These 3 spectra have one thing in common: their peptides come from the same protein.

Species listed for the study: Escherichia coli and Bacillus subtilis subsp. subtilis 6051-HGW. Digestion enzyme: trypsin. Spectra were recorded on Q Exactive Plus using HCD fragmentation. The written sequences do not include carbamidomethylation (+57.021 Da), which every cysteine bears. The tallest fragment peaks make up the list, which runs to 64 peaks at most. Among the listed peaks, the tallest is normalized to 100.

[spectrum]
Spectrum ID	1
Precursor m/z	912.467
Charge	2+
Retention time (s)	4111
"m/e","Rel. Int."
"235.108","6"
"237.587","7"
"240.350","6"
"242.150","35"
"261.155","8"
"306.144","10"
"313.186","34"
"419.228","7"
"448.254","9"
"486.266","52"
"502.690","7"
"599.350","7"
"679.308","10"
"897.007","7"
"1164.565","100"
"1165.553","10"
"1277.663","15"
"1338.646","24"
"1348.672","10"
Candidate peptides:
1. LQAYALPESHDIPQNK [0.99]
Matched peaks: y2 at 261.155, y4 at 486.266, y5 at 599.350, y10 at 1164.565, y11 at 1277.663, y12 at 1348.672, b2 at 242.150, b3 at 313.186, int AY at 235.108, int AYA at 306.144, int AYAL at 419.228, int PESHDI at 679.308

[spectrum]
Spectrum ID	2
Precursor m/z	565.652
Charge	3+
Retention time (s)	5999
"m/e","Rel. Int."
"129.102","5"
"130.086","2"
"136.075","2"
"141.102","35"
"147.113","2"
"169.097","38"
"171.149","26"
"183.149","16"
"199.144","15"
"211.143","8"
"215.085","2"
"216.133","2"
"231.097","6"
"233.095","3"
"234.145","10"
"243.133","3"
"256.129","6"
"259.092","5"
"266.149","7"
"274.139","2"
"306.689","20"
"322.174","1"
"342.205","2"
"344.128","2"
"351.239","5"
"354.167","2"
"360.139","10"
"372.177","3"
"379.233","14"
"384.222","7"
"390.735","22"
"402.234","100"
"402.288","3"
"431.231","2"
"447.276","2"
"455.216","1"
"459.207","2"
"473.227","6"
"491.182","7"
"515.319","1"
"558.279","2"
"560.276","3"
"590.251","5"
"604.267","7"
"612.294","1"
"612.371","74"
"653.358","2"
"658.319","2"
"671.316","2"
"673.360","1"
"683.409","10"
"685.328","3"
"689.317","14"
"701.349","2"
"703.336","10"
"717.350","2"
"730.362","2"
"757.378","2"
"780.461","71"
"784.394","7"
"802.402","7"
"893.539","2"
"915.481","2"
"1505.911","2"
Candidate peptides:
1. VVMTEELLPAPIPASK [0.99]
Matched peaks: y1 at 147.113, y2 at 234.145, y4 at 402.234, y5 at 515.319, y6 at 612.371, y6^2 at 306.689, y7 at 683.409, y7^2 at 342.205, y8 at 780.461, y8^2 at 390.735, y9 at 893.539, y9^2 at 447.276, b2 at 199.144, b4 at 431.231, b5 at 560.276, b6 at 689.317, b7 at 802.402, b8 at 915.481, y1-H2O at 129.102, y1-NH3 at 130.086, y2-H2O at 216.133, y4-H2O at 384.222, b7-H2O at 784.394, a2 at 171.149, int PA-CO at 141.102, int PA at 169.097, int LP-CO at 183.149, int LP at 211.143, int MT-H2O at 215.085, int TE at 231.097, int MT at 233.095, int EL at 243.133, int PAS at 256.129, int EE at 259.092, int PAP at 266.149, int EEL-H2O at 354.167, int TEE at 360.139, int EEL at 372.177, int LPAP at 379.233, int TEEL at 473.227, int MTEE at 491.182

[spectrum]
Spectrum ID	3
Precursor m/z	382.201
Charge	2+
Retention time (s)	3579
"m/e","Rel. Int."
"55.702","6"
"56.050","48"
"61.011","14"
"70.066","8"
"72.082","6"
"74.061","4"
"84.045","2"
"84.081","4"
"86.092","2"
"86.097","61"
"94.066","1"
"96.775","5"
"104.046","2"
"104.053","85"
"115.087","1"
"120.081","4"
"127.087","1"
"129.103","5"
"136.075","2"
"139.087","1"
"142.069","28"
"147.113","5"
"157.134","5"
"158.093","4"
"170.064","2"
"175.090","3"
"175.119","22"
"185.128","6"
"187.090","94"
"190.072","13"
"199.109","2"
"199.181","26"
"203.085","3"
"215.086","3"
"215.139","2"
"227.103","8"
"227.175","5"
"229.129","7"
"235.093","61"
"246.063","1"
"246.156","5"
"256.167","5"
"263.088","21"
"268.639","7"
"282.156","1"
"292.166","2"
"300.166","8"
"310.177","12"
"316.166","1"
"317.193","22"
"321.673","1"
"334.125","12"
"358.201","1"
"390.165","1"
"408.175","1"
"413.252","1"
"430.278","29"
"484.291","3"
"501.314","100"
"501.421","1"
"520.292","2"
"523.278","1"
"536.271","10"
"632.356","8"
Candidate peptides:
1. MMALAAR [0.99]
Matched peaks: y1 at 175.119, y2 at 246.156, y3 at 317.193, y4 at 430.278, y5 at 501.314, y6 at 632.356, b2 at 263.088, b3 at 334.125, y1-NH3 at 158.093, y2-NH3 at 229.129, y3-NH3 at 300.166, y4-NH3 at 413.252, y5-NH3 at 484.291, a2 at 235.093, int AL-CO at 157.134, int MA-CO at 175.090, int AL at 185.128, int MA at 203.085, int ALA at 256.167, int MAL at 316.166, imm. L/I at 86.097, imm. M at 104.053

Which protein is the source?
Enterobactin synthase component B (entB, P0ADI5, Escherichia coli).

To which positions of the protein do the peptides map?
LQAYALPESHDIPQNK (6-21), VVMTEELLPAPIPASK (200-215), MMALAAR (248-254).

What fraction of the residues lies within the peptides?
39 of the 285 residues, or 14%.